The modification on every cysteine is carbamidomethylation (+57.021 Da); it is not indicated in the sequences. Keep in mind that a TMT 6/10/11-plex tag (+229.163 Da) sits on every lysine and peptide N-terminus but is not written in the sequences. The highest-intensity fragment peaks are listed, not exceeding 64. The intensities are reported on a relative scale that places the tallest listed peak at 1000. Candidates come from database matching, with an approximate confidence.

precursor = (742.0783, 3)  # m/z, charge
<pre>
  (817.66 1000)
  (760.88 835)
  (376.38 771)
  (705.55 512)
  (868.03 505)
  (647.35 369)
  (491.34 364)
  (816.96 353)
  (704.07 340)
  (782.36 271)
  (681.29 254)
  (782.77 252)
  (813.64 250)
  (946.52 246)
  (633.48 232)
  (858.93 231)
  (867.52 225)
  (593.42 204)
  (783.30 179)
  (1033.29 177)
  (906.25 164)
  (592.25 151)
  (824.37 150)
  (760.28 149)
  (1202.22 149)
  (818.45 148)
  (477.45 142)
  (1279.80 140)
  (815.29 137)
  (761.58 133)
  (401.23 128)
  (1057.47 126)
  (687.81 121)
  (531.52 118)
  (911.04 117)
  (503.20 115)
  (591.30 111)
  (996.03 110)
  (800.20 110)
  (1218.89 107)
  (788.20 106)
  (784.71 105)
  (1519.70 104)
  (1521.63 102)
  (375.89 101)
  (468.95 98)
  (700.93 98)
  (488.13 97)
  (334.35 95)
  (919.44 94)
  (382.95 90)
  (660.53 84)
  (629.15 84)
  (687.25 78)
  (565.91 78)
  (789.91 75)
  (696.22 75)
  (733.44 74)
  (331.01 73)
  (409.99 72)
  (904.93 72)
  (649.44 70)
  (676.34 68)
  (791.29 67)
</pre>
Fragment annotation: 376.38 is y1, 491.34 is y2, 592.25 is y3, 705.55 is y4, 409.99 is y5^2, 824.37 is y12^2, 676.34 is b4, 565.91 is b8^2, 647.35 is b9^2, 704.07 is b10^2, 1519.70 is b11, 760.88 is b11^2, 816.96 is b12^2, 867.52 is b13^2, 761.58 is a5
Rank 1: M(+15.99)EAVLDEPYILLTDK (almost certain)
Mods: oxidation on M1; Monoisotopic mass: 2223.2114 Da; Precursor error: +0.7 ppm; Intensity explained: 37%; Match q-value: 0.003; Order not shown by the fragments: M1-A3, L5-P8

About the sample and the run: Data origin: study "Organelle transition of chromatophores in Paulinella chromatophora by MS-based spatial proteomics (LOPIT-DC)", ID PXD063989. The sample was prepared from Paulinella chromatophora. Experimental condition: material: cells; channels: 10 differential centrifugation fractions plus whole cell lysate. Proteolysis: trypsin. Instrument: Orbitrap Fusion Lumos, CID. Low-resolution MS/MS; allow 0.5 m/z on fragment masses.